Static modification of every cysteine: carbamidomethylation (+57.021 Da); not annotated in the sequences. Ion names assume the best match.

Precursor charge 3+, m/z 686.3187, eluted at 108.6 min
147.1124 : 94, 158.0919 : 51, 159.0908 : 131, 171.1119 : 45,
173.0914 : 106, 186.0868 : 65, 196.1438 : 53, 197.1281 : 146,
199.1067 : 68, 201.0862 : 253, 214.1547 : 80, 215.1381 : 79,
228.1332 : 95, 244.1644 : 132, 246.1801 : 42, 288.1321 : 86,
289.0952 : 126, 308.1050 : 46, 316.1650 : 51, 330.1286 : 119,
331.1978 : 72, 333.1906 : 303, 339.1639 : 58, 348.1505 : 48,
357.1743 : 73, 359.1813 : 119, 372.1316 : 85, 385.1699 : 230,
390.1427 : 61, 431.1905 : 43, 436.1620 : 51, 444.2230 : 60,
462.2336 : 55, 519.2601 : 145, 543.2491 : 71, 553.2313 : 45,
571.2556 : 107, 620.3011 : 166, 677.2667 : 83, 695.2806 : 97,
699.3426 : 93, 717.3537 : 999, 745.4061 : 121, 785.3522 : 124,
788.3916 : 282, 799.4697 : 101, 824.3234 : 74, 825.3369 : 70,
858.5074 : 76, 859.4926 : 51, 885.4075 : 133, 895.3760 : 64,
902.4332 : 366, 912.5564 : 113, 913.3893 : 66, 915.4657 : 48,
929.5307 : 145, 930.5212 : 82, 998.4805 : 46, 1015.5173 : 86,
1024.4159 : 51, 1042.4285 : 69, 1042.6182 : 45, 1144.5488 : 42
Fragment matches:
147.1124  y1
333.1906  y2
462.2336  y3
519.2601  y4
620.3011  y5
717.3537  y6
359.1813  y6++
788.3916  y7
902.4332  y8
1015.5173  y9
695.2806  b6
913.3893  b8
1042.4285  b9
316.1650  y2-NH3
444.2230  y3-H2O
699.3426  y6-H2O
885.4075  y8-NH3
288.1321  b3-H2O
677.2667  b6-H2O
895.3760  b8-H2O
1024.4159  b9-H2O
158.0919  NA-CO internal
171.1119  PT-CO internal
186.0868  NA internal
199.1067  PT internal
228.1332  IN internal
289.0952  CQ internal
308.1050  FC internal
339.1639  EIN-H2O internal
357.1743  EIN internal
372.1316  CQT-H2O internal
385.1699  PTGE internal
390.1427  CQT internal
436.1620  FCQ internal
159.0908  immonium W
Best candidate: ASFCQTFAEINAPTGEWK
Conf.: 0.99
Alternative assignments: none found
Modifications: only the fixed ones
Calculated mass: 2055.9360 Da
Precursor error: -0.9 ppm
Cleavages seen: 11 of 17
Protein match: Uncharacterized protein (MEDL_11222, A0A8S3QT49)
Protein positions: 495-512
Order taken from the database: A1-T6, F7-A8
Likely co-fragmented peptide: AEEIALGDIVDVK (2+), giving b2 201.0862, y2 246.1801, b3 330.1286, y7 745.4061, y9 929.5307, y10 1042.6182

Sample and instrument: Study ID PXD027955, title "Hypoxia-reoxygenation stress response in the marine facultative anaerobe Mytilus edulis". Organism(s): Mytilus edulis. Sample details: material: digestive gland mitochondria; extract: phosphoprotein enrichment; treatment: hypoxia-reoxygenation (10 min anoxia, 15 min reoxygenation). The digesting enzyme was trypsin. Spectrometer: Q Exactive.